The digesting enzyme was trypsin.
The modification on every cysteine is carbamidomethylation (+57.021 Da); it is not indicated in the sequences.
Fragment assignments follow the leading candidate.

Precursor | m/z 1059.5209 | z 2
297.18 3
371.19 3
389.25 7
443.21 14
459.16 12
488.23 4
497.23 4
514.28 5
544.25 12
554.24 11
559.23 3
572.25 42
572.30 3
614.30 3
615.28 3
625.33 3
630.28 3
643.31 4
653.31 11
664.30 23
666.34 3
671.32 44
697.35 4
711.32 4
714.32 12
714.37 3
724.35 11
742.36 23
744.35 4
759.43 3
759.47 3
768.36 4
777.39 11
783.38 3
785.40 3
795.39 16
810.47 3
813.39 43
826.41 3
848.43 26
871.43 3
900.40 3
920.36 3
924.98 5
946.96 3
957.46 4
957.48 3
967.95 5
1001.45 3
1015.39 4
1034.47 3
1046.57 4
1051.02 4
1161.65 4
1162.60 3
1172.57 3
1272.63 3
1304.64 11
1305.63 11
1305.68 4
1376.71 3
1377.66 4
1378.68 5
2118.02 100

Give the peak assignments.
y3 = 389.25, y5 = 664.30, y6 = 777.39, y7 = 848.43, y9 = 1046.57, y12 = 1305.63, y14²⁺ = 724.35, b4 = 459.16, b5 = 572.25, b6 = 671.32, b7 = 742.36, b8 = 813.39, b10 = 957.46, y10-H2O²⁺ = 572.30, b5-H2O = 554.24, b6-H2O = 653.31, b8-H2O = 795.39, a7 = 714.37, a8 = 785.40, precursor-NH3²⁺ = 1051.02, precursor = 2118.02, internal VDDL = 443.21

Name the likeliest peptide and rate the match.
EVDDLVAAGSDVVALDCTLR, probability 0.99

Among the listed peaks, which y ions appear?
y3, y5, y6, y7, y9, y12 and y14.

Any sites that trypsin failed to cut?
No site was missed.

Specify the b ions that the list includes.
b4, b5, b6, b7, b8 and b10.

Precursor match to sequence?
The m/z should be 1059.5228 in theory, so the error is -1.8 ppm.